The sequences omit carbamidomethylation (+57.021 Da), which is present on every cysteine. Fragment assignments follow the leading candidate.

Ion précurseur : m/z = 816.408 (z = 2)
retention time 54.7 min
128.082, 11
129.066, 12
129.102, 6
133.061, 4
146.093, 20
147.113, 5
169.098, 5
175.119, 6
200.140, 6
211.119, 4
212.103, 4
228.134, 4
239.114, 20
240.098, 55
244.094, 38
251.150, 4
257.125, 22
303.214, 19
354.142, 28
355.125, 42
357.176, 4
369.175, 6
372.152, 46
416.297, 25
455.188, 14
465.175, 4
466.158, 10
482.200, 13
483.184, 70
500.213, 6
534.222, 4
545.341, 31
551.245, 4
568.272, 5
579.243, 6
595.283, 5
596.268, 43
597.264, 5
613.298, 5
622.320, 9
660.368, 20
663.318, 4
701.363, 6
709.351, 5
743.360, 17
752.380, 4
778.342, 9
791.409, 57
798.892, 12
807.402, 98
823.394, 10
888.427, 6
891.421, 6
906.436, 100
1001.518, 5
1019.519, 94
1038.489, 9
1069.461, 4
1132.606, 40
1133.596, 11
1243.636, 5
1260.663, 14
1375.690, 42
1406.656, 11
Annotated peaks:
- 147.113: y1
- 303.214: y2
- 416.297: y3
- 545.341: y4
- 660.368: y5
- 791.409: y6
- 906.436: y7
- 1019.519: y8
- 1132.606: y9
- 1260.663: y10
- 1375.690: y11
- 752.380: y12 2+
- 257.125: b2
- 372.152: b3
- 500.213: b4
- 613.298: b5
- 743.360: b12 2+
- 129.102: y1-H2O
- 888.427: y7-H2O
- 1001.518: y8-H2O
- 1243.636: y10-NH3
- 622.320: y10-NH3 2+
- 239.114: b2-H2O
- 240.098: b2-NH3
- 354.142: b3-H2O
- 355.125: b3-NH3
- 482.200: b4-H2O
- 483.184: b4-NH3
- 595.283: b5-H2O
- 596.268: b5-NH3
- 709.351: b6-NH3
- 823.394: b7-H2O
- 1069.461: b9-H2O
- 807.402: prec-H2O 2+
- 244.094: internal QD
- 357.176: internal DQL
Rank 1: QQDQLLDMDEIRK
Chance of being right: 99%
Formula: C67H114N20O25S
Calculated mass: 1630.7985 Da
Cleavages seen: 12 of 12
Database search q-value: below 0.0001
From protein: Serine hydroxymethyltransferase (glyA, A1B0I7)
Protein positions: 152-164
Residues the ladder does not order: none

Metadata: The sample was obtained from Paracoccus denitrificans PD1222. Experimental condition: strain: PD1222; material: cells; time: mid-exponential phase; extract: SDS lysate, tryptic peptides (SP3). Protease used: trypsin. The mass spectrometer used for acquisition was Q Exactive.